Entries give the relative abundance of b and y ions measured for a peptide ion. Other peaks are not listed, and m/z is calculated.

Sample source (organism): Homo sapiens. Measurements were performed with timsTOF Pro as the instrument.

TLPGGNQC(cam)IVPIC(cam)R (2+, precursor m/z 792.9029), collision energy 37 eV
448.234 194 y3
540.278 208 b6
545.286 999 y4
644.355 270 y5
757.439 212 y6
828.367 226 b8
917.470 280 y7
941.451 262 b9
1045.528 172 y8
1159.571 205 y9
1216.593 234 y10
1273.614 251 y11
1370.667 223 y12

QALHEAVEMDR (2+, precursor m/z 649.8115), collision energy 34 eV
421.186 808 y3
450.246 990 b4
650.326 999 b6
720.334 947 y6
849.377 443 y7
986.436 330 y8
1099.520 452 y9
1170.557 417 y10

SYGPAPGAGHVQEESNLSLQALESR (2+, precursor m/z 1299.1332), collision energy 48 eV
703.373 999 y6
758.347 416 b9
816.457 760 y7
895.406 884 b10
1380.618 389 b14

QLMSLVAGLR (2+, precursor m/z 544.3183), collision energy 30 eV
416.262 328 y4
515.330 502 y5
573.307 214 b5
628.414 361 y6
672.375 379 b6
715.446 999 y7
846.487 557 y8
959.571 171 y9

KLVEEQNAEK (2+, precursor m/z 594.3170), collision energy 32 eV
347.193 394 y3
470.297 421 b4
589.294 652 y5
599.340 652 b5
718.337 401 y6
847.379 768 y7
912.479 177 b8
946.448 999 y8
1059.532 292 y9

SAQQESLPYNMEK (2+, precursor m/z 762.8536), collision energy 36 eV
407.196 625 y3
415.194 466 b4
521.239 364 y4
544.236 292 b5
631.268 149 b6
781.355 999 y6
841.405 333 b8
894.439 220 y7
981.471 143 y8
1110.514 461 y9
1238.572 277 y10
1366.631 230 y11

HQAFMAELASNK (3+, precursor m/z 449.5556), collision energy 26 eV
348.188 363 y3
419.225 441 y4
484.230 999 b4
615.271 748 b5
661.352 619 y6
732.389 296 y7

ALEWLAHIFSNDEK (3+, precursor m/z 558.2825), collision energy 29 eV
276.155 704 y2
500.250 550 b4
505.225 865 y4
530.757 476 y9++
587.299 932 y10++
592.257 362 y5
613.334 67 b5
680.338 738 y11++
739.326 530 y6
744.859 999 y12++
801.402 590 y13++
852.410 697 y7
989.469 375 y8
1060.506 255 y9
1173.590 402 y10

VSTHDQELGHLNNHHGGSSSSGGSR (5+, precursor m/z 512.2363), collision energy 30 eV
262.151 701 y2
319.172 62 y3
376.194 899 y4
463.226 999 y5
550.258 397 y6
552.757 751 b10++
609.299 472 b11++
637.290 999 y7
668.300 664 b6
723.342 565 b13++
724.322 589 y8
727.330 639 y15++
791.871 757 b14++
797.342 354 b7
910.427 509 b8
945.433 354 y19++
967.448 205 b9
975.424 472 y11